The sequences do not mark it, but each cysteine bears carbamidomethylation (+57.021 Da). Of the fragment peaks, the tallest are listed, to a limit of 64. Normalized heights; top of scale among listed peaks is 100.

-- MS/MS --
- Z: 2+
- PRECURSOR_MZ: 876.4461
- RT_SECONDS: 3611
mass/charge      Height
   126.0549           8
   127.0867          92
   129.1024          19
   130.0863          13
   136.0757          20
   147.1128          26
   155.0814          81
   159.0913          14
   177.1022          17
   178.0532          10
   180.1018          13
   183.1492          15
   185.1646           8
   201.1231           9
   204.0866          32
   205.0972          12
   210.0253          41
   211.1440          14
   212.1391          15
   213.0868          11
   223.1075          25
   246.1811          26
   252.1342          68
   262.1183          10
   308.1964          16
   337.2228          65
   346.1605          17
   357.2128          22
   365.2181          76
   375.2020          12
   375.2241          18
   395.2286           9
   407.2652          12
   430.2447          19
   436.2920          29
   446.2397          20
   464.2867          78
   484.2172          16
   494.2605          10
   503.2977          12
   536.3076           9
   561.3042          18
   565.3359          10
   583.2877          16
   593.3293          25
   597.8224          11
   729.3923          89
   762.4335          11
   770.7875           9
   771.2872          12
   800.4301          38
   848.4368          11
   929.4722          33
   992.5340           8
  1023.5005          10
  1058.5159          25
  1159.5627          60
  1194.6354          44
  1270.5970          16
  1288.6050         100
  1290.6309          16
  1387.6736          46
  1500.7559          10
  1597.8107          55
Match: GPPLVETEEAPAWEVK
Probability: 99%
PTMs: none | Calculated mass: 1750.8778 Da | Share of listed intensity explained: 74% | Bond coverage: 13 of 15 | Measured neutral mass: 1750.878 Da | Order not fixed by the main ion series: G1-P2, P11-A12
Peaks accounted for: 1288.6050 y11+, 127.0867 a2+, 729.3923 y6+, 155.0814 b2+, 464.2867 b5+, 365.2181 b4+, 252.1342 b3+, 337.2228 a4+, 1159.5627 y10+, 1597.8107 y14+, 1387.6736 y12+, 800.4301 y7+, 929.4722 y8+, 436.2920 a5+, 147.1128 y1+, 246.1811 y2+, 1058.5159 y9+, 593.3293 b6+, 357.2128 y3-H2O+, 129.1024 y1-H2O+, 375.2241 y3+, 561.3042 y4+, 484.2172 int(PAWE), 1270.5970 y11-H2O+, 583.2877 int(PAWEV), 308.1964 int(PPL), 183.1492 int(PL-CO), 211.1440 int(PL), 159.0913 imm W, 130.0863 y1-NH3+, 407.2652 int(PPLV), 565.3359 a6+, 1023.5005 b10+, 1500.7559 y13+, 536.3076 int(PPLVE)

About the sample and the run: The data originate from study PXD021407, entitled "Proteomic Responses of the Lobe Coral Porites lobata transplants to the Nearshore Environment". The material is from Porites lobata. Coral host S9 fraction in 6 M urea, centrifuged to remove zooxanthellae; reduced, alkylated, trypsin-digested; nanoLC C18 (5-35% acetonitrile, 90 min) on Q Exactive, top-20 DDA, triplicate injections, QC every 5th injection. Enzymatic digestion was performed using trypsin. The spectra come from Q Exactive, and fragmentation was by HCD.